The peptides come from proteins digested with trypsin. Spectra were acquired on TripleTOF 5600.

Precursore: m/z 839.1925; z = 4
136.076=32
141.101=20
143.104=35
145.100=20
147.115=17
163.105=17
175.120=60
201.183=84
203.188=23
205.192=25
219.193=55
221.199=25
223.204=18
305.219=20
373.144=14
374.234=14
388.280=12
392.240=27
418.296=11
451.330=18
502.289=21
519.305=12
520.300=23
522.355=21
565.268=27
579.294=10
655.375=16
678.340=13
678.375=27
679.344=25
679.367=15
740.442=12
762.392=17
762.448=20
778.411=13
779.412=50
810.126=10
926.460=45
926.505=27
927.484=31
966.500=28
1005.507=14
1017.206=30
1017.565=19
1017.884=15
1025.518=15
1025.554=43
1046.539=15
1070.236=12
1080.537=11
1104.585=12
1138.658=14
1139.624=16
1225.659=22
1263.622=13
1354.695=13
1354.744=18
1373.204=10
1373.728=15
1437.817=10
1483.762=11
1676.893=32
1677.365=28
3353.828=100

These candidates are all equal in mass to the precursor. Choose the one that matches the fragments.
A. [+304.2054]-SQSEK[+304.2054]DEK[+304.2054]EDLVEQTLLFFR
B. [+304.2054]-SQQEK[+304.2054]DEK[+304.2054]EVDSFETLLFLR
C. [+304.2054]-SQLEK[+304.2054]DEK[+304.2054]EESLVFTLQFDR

Answer: C
Count of matched b and y ions: 3 for A, 3 for B and 12 for C.

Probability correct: 99%
Fragment ions: 175.120 -> y1; 392.240 -> b1; 502.289 -> b2-H2O; 520.300 -> b2; 565.268 -> y4; 655.375 -> b6++; 762.392 -> y6-NH3; 779.412 -> y6; 810.126 -> b13+++; 926.460 -> y7; 1025.554 -> y8; 1225.659 -> y10; 1354.695 -> y11; 1483.762 -> y12; 3353.828 -> p